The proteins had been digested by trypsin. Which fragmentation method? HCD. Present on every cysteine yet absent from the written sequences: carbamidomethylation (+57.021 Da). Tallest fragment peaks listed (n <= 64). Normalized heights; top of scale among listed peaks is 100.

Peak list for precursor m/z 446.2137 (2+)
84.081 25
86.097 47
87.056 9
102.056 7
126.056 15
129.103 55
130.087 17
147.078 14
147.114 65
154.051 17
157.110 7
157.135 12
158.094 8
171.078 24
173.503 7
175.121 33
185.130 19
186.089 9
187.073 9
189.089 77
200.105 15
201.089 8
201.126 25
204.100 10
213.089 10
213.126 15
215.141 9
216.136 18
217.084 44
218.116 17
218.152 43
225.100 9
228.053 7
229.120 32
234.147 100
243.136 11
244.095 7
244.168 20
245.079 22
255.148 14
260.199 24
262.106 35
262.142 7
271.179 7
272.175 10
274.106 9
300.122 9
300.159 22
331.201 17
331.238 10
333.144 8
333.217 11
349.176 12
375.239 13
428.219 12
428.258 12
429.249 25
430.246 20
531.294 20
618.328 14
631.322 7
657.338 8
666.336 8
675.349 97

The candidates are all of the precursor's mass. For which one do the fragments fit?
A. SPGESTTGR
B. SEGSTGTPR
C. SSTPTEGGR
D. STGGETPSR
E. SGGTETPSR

Candidate B: SEGSTGTPR. Matched b and y fragment ions: 1 for A, 8 for B, 1 for C, 2 for D and 1 for E.

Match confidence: 0.99
Ions assigned: 175.12 y1, 272.18 y2, 430.25 y4, 531.29 y5, 618.33 y6, 675.35 y7, 217.08 b2, 274.11 b3, 157.11 y1-H2O, 158.09 y1-NH3, 255.15 y2-NH3, 657.34 y7-H2O, 189.09 a2, 102.06 imm(E)